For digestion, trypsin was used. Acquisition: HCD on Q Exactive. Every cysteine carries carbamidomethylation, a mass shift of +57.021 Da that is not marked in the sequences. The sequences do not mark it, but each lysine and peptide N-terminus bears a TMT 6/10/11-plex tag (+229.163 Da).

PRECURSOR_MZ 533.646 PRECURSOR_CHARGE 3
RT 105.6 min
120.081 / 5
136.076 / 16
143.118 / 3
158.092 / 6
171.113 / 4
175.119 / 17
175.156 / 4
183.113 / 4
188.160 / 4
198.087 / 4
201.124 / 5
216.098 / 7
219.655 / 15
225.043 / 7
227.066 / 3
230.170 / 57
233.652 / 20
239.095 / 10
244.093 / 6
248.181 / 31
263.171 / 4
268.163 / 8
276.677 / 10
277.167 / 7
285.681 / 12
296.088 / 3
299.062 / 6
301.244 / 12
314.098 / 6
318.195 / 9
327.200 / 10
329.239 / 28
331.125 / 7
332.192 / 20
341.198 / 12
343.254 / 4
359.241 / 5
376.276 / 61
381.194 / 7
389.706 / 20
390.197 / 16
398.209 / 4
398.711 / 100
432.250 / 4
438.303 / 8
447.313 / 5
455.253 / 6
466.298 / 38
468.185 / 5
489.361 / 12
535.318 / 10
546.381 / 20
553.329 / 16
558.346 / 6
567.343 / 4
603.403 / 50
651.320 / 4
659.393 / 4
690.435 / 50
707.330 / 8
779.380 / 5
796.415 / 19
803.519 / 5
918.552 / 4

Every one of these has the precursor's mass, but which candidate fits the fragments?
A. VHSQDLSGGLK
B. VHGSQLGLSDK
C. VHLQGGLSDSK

(A)

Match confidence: high, 99%
Interpreted peaks:
376.276: y1
489.361: y2
546.381: y3
603.403: y4
690.435: y5
803.519: y6
918.552: y7
329.239: b1
466.298: b2
233.652: b2++
553.329: b3
277.167: b3++
341.198: b4++
796.415: b5
398.711: b5++
455.253: b6++
535.318: b3-H2O
268.163: b3-H2O++
332.192: b4-H2O++
389.706: b5-H2O++
390.197: b5-NH3++
301.244: a1
438.303: a2
143.118: int(GL-CO)
171.113: int(GL)
183.113: int(LS-H2O)
198.087: int(SQ-H2O)
201.124: int(LS)
216.098: int(SQ)
244.093: int(QD)
331.125: int(SQD)
468.185: int(HSQD)
230.170: whole tag